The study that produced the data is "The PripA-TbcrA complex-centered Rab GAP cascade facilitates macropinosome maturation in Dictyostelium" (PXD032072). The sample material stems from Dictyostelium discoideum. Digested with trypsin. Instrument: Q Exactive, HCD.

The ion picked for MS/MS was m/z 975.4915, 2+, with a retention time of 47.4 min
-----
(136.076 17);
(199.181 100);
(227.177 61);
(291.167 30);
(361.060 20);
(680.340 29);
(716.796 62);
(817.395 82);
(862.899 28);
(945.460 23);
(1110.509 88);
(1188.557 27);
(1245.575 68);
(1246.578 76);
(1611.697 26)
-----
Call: IIIDSYGGWGAHGGGAFSGK
Est. probability: 0.90
Mods: none; Elemental formula: C89H128N24O26; Monoisotopic mass: 1948.9432 Da; Cleavages seen: 7 of 19; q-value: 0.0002; Protein: S-adenosylmethionine synthase (metK, Q54F07); Protein positions: 253-272; Protein's organism: Dictyostelium discoideum; Measured neutral mass: 1948.968 Da
Matched peaks: y3 291.167, y8 680.340, y9 817.395, y11 945.460, y13 1188.557, y14 1245.575, b2 227.177, a2 199.181, Y immonium 136.076, y14 isotope 1246.578